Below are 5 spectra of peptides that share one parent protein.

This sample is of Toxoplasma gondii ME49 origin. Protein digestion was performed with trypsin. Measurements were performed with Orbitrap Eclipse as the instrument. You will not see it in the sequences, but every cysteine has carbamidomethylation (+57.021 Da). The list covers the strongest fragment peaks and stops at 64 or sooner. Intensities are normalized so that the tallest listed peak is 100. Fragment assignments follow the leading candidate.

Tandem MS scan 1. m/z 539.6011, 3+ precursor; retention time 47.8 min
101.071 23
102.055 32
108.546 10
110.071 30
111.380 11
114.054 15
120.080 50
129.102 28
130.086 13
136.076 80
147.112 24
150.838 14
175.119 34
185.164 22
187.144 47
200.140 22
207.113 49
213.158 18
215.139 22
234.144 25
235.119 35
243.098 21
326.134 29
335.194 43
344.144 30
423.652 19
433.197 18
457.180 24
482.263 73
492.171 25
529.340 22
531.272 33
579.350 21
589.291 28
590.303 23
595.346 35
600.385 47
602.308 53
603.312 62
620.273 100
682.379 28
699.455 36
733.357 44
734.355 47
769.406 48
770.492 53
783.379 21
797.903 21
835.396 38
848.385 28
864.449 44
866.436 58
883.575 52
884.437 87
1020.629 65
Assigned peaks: 147.112 is y1 +K | 234.144 is y2 +S | 335.194 is y3 +T | 482.263 is y4 +F | 595.346 is y5 +L | 682.379 is y6 +S | 769.406 is y7 +S | 884.437 is y8 +D | 620.273 is b5 | 733.357 is b6 +I | 848.385 is b7 +D | 129.102 is y1-H2O | 130.086 is y1-NH3 | 866.436 is y8-H2O | 102.055 is Imm-E | 120.080 is Imm-F
Candidates, best first:
1. KTTCEIDSSLFTSK [99%]
Further peaks fit a co-eluting peptide: AYQPHHLAVAAGLLR, charge 3, m/z 539.64; its peaks: 175.119 is y1 | 600.385 is y6 | 699.455 is y7 | 770.492 is y8 | 883.575 is y9 | 1020.629 is y10

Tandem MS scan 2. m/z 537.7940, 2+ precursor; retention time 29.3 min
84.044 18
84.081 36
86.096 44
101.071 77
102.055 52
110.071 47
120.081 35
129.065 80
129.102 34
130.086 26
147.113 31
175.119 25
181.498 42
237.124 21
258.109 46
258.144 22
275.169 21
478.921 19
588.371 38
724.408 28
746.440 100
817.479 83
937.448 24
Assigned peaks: 147.113 is y1 +K | 275.169 is y2 +Q | 588.371 is y5 +SLL | 746.440 is y7 +GT | 817.479 is y8 +A | 129.065 is b2 +GA | 258.109 is b3 +E | 129.102 is y1-H2O | 130.086 is y1-NH3 | 258.144 is y2-NH3 | 101.071 is a2 | 84.044 is Imm-E-H2O | 84.081 is Imm-K-NH3 | 86.096 is Imm-L/I | 102.055 is Imm-E
Candidates, best first:
1. GAEAGTSLLQK [99%]

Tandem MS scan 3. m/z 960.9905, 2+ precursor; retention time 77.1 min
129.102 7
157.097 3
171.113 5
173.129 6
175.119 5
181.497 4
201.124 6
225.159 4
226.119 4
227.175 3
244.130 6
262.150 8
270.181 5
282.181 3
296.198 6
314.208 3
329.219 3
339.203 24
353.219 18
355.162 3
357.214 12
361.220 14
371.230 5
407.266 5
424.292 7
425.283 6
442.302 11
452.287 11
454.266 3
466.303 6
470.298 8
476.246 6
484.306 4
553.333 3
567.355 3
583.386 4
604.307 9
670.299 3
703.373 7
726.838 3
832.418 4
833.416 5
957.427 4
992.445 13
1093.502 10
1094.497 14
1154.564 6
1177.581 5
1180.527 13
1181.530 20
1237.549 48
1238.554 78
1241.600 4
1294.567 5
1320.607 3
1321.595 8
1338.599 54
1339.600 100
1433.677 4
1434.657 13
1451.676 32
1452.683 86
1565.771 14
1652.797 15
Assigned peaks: 175.119 is y1 +R | 262.150 is y2 +S | 361.220 is y3 +V | 476.246 is y4 +D | 604.307 is y5 +Q | 703.373 is y6 +V | 832.418 is y7 +E | 992.445 is y8 +C | 1093.502 is y9 +T | 1180.527 is y10 +S | 1237.549 is y11 +G | 1338.599 is y12 +T | 1451.676 is y13 +L | 171.113 is b2 +LG | 270.181 is b3 +V | 357.214 is b4 +S | 470.298 is b5 +I | 583.386 is b6 +L | 1433.677 is y13-H2O | 1434.657 is y13-NH3 | 339.203 is b4-H2O | 452.287 is b5-H2O | 329.219 is a4 | 442.302 is a5 | 226.119 is internal GVS-H2O | 244.130 is internal GVS | 296.198 is internal SIL-H2O | 314.208 is internal SIL
Candidates, best first:
1. LGVSILTGSTCEVQDVSR [99%]

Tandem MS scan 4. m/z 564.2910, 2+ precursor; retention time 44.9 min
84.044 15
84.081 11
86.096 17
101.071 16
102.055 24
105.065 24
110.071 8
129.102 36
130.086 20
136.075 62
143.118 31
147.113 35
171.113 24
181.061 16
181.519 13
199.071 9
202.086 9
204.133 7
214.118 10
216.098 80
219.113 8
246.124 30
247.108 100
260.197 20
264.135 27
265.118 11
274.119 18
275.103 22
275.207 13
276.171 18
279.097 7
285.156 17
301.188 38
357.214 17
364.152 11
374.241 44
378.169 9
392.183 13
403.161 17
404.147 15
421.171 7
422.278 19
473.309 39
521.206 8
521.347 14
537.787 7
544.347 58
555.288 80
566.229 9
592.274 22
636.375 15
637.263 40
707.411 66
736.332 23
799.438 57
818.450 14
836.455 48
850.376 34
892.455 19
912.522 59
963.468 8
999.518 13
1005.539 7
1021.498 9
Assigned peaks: 147.113 is y1 +K | 260.197 is y2 +L | 374.241 is y3 +N | 473.309 is y4 +V | 544.347 is y5 +A | 707.411 is y6 +Y | 836.455 is y7 +E | 999.518 is y8 +Y | 421.171 is b3 +QYE | 129.102 is y1-H2O | 130.086 is y1-NH3 | 357.214 is y3-NH3 | 818.450 is y7-H2O | 274.119 is b2-H2O | 275.103 is b2-NH3 | 403.161 is b3-H2O | 404.147 is b3-NH3 | 566.229 is b4-H2O | 637.263 is b5-H2O | 736.332 is b6-H2O | 850.376 is b7-H2O | 963.468 is b8-H2O | 101.071 is a1 | 264.135 is a2 | 555.288 is precursor-H2O 2+ | 143.118 is internal AV-CO | 171.113 is internal AV | 214.118 is internal VN | 285.156 is internal AVN | 364.152 is internal EYA | 84.044 is Imm-E-H2O | 84.081 is Imm-K-NH3 | 86.096 is Imm-L/I | 102.055 is Imm-E | 136.075 is Imm-Y
Candidates, best first:
1. QYEYAVNLK [99%]

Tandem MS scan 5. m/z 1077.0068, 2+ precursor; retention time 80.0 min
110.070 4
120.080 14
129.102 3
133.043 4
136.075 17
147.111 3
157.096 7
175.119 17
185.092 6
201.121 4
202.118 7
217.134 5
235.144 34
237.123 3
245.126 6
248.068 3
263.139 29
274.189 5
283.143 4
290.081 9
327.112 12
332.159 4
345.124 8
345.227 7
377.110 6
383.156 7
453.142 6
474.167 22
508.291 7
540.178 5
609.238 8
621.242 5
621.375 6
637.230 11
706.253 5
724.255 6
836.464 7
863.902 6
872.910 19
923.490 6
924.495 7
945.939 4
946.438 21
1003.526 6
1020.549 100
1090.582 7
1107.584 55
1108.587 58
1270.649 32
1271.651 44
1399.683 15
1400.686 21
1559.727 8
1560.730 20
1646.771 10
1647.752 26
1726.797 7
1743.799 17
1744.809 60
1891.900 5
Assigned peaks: 175.119 is y1 +R | 274.189 is y2 +V | 345.227 is y3 +A | 508.291 is y4 +Y | 621.375 is y5 +L | 836.464 is y8 +GGT | 923.490 is y9 +S | 1020.549 is y10 +P | 1107.584 is y11 +S | 1270.649 is y12 +Y | 1399.683 is y13 +E | 1559.727 is y14 +C | 1646.771 is y15 +S | 1743.799 is y16 +P | 945.939 is y17 2+ +F | 263.139 is b2 +VY | 1003.526 is y10-NH3 | 1726.797 is y16-NH3 | 863.902 is y16-NH3 2+ | 245.126 is b2-H2O | 235.144 is a2 | 157.096 is internal PS-CO | 185.092 is internal PS | 290.081 is internal CE | 327.112 is internal PSC-H2O | 332.159 is internal FPS | 345.124 is internal PSC | 453.142 is internal CEY | 474.167 is internal PSCE | 540.178 is internal SCEY | 637.230 is internal PSCEY | 120.080 is Imm-F | 133.043 is Imm-C(cam) | 136.075 is Imm-Y | 924.495 is y9 M+1 | 1108.587 is y11 M+1 | 1271.651 is y12 M+1 | 1400.686 is y13 M+1
Candidates, best first:
1. VYFPSCEYSPSGGTLYAVR [99%]

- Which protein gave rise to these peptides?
  Micronemal protein 15 (MIC15, Q1PA41).